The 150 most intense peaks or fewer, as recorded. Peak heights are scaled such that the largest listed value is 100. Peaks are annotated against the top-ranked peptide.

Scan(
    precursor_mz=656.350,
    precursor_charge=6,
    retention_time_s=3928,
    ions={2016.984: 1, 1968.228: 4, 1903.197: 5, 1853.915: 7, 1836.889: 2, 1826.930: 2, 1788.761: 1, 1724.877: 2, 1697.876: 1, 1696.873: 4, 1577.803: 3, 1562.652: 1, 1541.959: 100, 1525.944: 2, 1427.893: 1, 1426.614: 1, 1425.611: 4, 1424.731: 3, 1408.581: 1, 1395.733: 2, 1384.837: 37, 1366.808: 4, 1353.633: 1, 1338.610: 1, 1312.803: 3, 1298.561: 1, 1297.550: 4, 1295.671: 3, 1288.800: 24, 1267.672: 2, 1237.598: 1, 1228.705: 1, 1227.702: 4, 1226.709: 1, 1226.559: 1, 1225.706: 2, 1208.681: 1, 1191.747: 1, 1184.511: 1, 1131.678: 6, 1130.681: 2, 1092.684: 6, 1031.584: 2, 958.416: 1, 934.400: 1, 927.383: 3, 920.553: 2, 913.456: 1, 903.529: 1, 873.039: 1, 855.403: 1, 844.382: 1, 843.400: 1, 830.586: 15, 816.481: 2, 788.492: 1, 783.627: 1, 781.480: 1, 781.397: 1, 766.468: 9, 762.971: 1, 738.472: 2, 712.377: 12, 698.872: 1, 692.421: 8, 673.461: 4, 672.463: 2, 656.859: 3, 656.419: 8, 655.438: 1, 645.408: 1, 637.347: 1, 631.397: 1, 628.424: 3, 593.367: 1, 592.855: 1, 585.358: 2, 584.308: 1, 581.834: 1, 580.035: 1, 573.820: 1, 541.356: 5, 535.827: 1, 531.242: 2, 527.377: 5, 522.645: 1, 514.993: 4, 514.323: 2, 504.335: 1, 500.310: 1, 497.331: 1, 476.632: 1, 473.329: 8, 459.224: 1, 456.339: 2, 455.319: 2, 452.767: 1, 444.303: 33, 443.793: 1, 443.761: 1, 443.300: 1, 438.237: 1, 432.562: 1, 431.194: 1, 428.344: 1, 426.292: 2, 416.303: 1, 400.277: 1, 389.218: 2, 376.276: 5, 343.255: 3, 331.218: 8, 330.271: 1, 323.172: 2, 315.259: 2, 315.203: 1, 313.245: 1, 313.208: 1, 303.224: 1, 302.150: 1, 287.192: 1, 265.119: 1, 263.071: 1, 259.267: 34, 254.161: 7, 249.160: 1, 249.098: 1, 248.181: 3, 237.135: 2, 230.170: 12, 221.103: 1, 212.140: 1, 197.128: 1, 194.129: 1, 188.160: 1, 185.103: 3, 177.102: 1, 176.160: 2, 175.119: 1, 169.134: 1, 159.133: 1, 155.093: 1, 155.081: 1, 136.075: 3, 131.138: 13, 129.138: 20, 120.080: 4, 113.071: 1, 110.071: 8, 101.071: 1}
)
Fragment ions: no assignments
Sequences that fit: no reliable match
Observed mass: 3932.056 Da

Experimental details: Source species: Bacillus subtilis PY79. Peptides were produced with trypsin as the protease. Acquisition instrument: Orbitrap Fusion.